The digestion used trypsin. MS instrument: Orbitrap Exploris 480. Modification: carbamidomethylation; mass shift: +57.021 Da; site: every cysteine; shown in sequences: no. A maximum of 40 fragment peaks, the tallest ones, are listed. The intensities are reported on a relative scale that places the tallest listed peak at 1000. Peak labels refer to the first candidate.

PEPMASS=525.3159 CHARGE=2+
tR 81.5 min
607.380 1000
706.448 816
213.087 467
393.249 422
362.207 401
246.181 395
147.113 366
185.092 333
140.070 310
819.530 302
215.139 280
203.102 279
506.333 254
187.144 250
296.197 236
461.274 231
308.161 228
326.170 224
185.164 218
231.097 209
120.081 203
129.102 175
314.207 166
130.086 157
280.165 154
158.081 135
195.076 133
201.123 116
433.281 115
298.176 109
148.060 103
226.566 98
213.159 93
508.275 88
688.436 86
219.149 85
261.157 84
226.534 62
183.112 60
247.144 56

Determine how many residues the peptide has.
It has 9 residues.

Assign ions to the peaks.
y1+ at 147.113; y2+ at 246.181; y3+ at 393.249; y4+ at 506.333; y5+ at 607.380; y6+ at 706.448; y7+ at 819.530; b2+ at 231.097; y1-H2O+ at 129.102; y1-NH3+ at 130.086; y6-H2O+ at 688.436; b2-H2O+ at 213.087; b3-H2O+ at 326.170; a2+ at 203.102; internal VT-H2O at 183.112; internal IV-CO at 185.164; internal TI-CO at 187.144; internal VT at 201.123; internal IV at 213.159; internal TI at 215.139; internal FV-CO at 219.149; internal FV at 247.144; internal TIV-H2O at 296.197; internal TIV at 314.207; internal TLF at 362.207; internal VTLF at 461.274; imm. F at 120.081

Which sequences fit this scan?
1. ETIVTLFVK, probability 0.99